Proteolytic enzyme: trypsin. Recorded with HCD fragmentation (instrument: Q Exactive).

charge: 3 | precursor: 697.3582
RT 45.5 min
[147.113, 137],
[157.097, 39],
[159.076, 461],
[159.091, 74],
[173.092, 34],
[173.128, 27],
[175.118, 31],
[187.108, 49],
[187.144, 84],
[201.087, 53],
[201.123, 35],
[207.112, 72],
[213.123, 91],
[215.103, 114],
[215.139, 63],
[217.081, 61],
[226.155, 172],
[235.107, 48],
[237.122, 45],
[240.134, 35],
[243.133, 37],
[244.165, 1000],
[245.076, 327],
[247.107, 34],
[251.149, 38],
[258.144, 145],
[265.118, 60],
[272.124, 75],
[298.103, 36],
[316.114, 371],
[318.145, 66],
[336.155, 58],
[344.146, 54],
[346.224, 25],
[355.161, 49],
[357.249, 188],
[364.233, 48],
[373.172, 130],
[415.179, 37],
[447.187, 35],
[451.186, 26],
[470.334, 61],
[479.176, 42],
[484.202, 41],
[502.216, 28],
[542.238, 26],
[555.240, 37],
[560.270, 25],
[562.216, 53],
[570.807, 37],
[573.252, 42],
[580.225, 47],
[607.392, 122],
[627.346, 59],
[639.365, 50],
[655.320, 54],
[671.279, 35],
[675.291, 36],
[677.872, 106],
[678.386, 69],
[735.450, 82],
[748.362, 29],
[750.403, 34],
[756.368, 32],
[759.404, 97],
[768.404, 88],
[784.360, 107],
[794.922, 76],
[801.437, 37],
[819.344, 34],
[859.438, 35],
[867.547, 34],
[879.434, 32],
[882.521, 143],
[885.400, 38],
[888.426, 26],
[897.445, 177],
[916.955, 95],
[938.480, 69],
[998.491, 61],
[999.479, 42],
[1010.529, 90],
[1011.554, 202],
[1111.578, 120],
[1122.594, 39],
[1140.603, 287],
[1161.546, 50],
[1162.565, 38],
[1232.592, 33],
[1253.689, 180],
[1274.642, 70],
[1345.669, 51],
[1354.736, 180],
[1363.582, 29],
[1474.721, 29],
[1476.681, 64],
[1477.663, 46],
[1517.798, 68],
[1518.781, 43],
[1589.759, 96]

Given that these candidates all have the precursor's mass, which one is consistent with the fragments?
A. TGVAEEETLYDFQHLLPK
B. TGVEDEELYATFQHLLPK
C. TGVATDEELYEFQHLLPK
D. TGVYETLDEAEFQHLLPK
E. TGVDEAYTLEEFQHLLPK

(E)
How many b and y ions does each candidate match? 10 for A, 12 for B, 11 for C, 11 for D and 24 for E.

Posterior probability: 0.99
Ion assignments:
- 147.11: y1
- 244.17: y2
- 357.25: y3
- 470.33: y4
- 607.39: y5
- 735.45: y6
- 882.52: y7
- 1011.55: y8
- 1140.60: y9
- 570.81: y9²⁺
- 1253.69: y10
- 627.35: y10²⁺
- 1354.74: y11
- 677.87: y11²⁺
- 1517.80: y12
- 759.40: y12²⁺
- 794.92: y13²⁺
- 859.44: y14²⁺
- 916.96: y15²⁺
- 159.08: b2
- 258.14: b3
- 373.17: b4
- 502.22: b5
- 573.25: b6
- 226.16: y2-H2O
- 1122.59: y9-H2O
- 750.40: y12-H2O²⁺
- 240.13: b3-H2O
- 355.16: b4-H2O
- 484.20: b5-H2O
- 555.24: b6-H2O
- 819.34: b8-H2O
- 157.10: int(GV)
- 173.09: int(EA-CO)
- 187.11: int(VD-CO)
- 187.14: int(TL-CO)
- 201.09: int(EA)
- 207.11: int(AY-CO)
- 215.10: int(VD)
- 215.14: int(TL)
- 217.08: int(DE-CO)
- 235.11: int(AY)
- 237.12: int(YT-CO)
- 243.13: int(LE)
- 245.08: int(DE)
- 247.11: int(YT-H2O)
- 251.15: int(HL)
- 265.12: int(YT)
- 272.12: int(GVD)
- 298.10: int(DEA-H2O)
- 316.11: int(DEA)
- 318.15: int(AYT-H2O)
- 336.16: int(AYT)
- 344.15: int(VDE)
- 364.23: int(HLL)
- 415.18: int(VDEA)
- 479.18: int(DEAY)
- 542.24: int(EFQH)